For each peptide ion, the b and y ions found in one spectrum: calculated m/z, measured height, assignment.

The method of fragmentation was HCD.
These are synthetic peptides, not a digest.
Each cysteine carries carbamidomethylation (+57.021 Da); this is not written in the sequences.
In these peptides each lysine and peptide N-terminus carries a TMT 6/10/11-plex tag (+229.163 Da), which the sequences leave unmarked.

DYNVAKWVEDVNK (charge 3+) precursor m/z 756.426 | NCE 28
345.197;0.31 [b1+]
376.276;0.26 [y1+]
490.319;0.32 [y2+]
508.260;0.10 [b2+]
575.337;0.70 [b6++]
589.387;0.80 [y3+]
622.303;0.13 [b3+]
668.377;0.64 [b7++]
704.414;0.46 [y4+]
717.911;0.89 [b8++]
721.372;0.17 [b4+]
738.435;0.23 [y8++]
773.953;0.25 [y9++]
782.432;0.44 [b9++]
792.409;0.11 [b5+]
823.488;0.08 [y10++]
833.457;0.38 [y5+]
839.946;1.00 [b10++]
880.509;0.09 [y11++]
889.480;0.18 [b11++]
932.525;0.16 [y6+]
946.501;0.08 [b12++]
962.041;0.11 [y12++]
1118.604;0.11 [y7+]

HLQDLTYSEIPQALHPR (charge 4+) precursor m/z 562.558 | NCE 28
175.119;0.03 [y1+]
272.172;0.16 [y2+]
304.690;0.13 [b3++]
362.203;0.63 [b4++]
367.229;0.08 [b1+]
409.231;0.13 [y3+]
409.735;1.00 [y7++]
418.745;0.21 [b5++]
437.567;0.03 [y11+++]
466.277;0.11 [y8++]
469.269;0.32 [b6++]
480.313;0.11 [b2+]
522.315;0.11 [y4+]
530.799;0.03 [y9++]
550.801;0.08 [b7++]
574.315;0.18 [y10++]
593.352;0.24 [y5+]
594.317;0.11 [b8++]
608.372;0.05 [b3+]
655.846;0.13 [y11++]
658.838;0.21 [b9++]
659.353;0.13 [b15+++]
706.370;0.13 [y12++]
715.380;0.05 [b10++]
721.410;0.11 [y6+]
723.399;0.16 [b4+]
818.463;0.79 [y7+]
836.483;0.08 [b5+]
937.530;0.11 [b6+]
1316.668;0.03 [b9+]

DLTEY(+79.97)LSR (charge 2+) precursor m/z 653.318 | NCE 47
175.119;0.92 [y1+]
262.151;0.28 [y2+]
345.197;1.00 [b1+]
375.235;0.10 [y3+]
458.281;0.38 [b2+]
559.329;0.36 [b3+]
618.265;0.13 [y4+]
688.371;0.68 [b4+]
747.307;0.03 [y5+]
848.355;0.04 [y6+]
931.401;0.06 [b5+]
961.439;0.09 [y7+]

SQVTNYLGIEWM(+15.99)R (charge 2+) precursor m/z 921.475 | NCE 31
175.119;0.68 [y1+]
317.202;0.52 [b1+]
445.261;0.92 [b2+]
508.234;0.45 [y3+]
544.329;0.88 [b3+]
637.276;0.09 [y4+]
645.377;0.53 [b4+]
759.420;0.48 [b5+]
807.382;0.27 [y6+]
1035.567;0.80 [b7+]
1092.589;0.57 [b8+]
1197.572;0.08 [y9+]
1205.673;0.62 [b9+]
1298.620;0.42 [y10+]
1334.715;1.00 [b10+]
1525.747;0.08 [y12+]

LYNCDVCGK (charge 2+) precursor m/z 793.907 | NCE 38
343.254;1.00 [b1+]
376.276;0.24 [y1+]
433.297;0.42 [y2+]
506.318;0.33 [b2+]
593.328;0.49 [y3+]
620.361;0.19 [b3+]
692.396;0.42 [y4+]
780.391;0.05 [b4+]
807.423;0.13 [y5+]
895.418;0.51 [b5+]
967.454;0.13 [y6+]
994.487;0.12 [b6+]
1081.497;0.14 [y7+]
1154.517;0.06 [b7+]
1211.539;0.03 [b8+]
1244.560;0.18 [y8+]

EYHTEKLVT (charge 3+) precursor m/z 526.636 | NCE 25
330.171;1.00 [b3++]
359.213;0.33 [b1+]
380.695;0.83 [b4++]
445.216;0.67 [b5++]
460.287;0.17 [y6++]
522.276;0.33 [b2+]
610.348;0.17 [y8++]
623.845;0.33 [b6++]
659.335;0.50 [b3+]
680.387;0.17 [b7++]
689.476;0.33 [y4+]
818.518;0.17 [y5+]
919.566;0.17 [y6+]

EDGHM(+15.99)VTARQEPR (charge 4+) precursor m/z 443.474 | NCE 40
175.119;0.36 [y1+]
272.172;1.00 [y2+]
334.664;0.23 [b4++]
359.213;0.14 [b1+]
378.709;0.12 [y6++]
401.214;0.04 [y3+]
408.181;0.04 [b5++]
429.233;0.07 [y7++]
474.240;0.79 [b2+]
478.767;0.13 [y8++]
529.273;0.10 [y4+]
531.261;0.88 [b3+]
685.374;0.08 [y5+]
756.411;0.01 [y6+]

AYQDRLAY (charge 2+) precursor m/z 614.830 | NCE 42
182.081;0.50 [y1+]
253.118;0.24 [y2+]
301.207;0.69 [b1+]
432.232;0.72 [b5++]
464.271;0.93 [b2+]
488.774;0.12 [b6++]
522.303;0.84 [y4+]
524.293;0.09 [b7++]
592.329;0.65 [b3+]
637.330;0.09 [y5+]
707.356;1.00 [b4+]
765.389;0.21 [y6+]
863.457;0.06 [b5+]
928.452;0.25 [y7+]

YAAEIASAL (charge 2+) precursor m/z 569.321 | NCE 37
132.102;0.08 [y1+]
203.139;0.10 [y2+]
393.234;0.04 [b1+]
464.271;0.07 [b2+]
535.308;0.15 [b3+]
664.350;1.00 [b4+]
777.434;0.30 [b5+]
848.472;0.11 [b6+]
935.504;0.04 [b7+]